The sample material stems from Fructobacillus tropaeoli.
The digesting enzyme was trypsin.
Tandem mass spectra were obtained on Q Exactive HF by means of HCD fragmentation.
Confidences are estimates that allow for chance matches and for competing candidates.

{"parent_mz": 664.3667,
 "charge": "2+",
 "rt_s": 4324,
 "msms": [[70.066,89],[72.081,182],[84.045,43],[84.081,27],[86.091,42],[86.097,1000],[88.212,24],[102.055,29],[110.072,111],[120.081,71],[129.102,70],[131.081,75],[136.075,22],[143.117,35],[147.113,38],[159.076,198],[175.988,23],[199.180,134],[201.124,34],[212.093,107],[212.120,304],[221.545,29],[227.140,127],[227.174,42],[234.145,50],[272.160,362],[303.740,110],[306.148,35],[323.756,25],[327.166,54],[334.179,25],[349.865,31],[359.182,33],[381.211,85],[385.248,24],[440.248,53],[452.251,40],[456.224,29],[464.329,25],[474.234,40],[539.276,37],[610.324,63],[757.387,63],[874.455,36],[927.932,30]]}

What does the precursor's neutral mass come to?
The m/z less the proton mass (1.00728), all multiplied by 2, is 1326.719 Da.

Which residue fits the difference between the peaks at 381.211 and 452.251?
Gap 71.040: alanine (A), residue mass 71.037.

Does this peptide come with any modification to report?
No, nothing to report.

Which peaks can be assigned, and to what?
imm. V 72.081, imm. K-17 84.081, imm. L/I 86.097, imm. F 120.081, y1-18 129.102, a2 131.081, y1 147.113, b2 159.076, internal-LI-28 199.180, internal-IS 201.124, internal-LI 227.174, y2 234.145, b3 272.160, internal-SVF 334.179, y3 381.211, b4 385.248, y4 452.251, y6 610.324, y7 757.387

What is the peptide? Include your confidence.
SALISVFASAFSK
Conf.: secure, 99%

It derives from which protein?
Sugar specific permease (FTRO_0013520, A0A3F3GXD2), residues 104 to 116.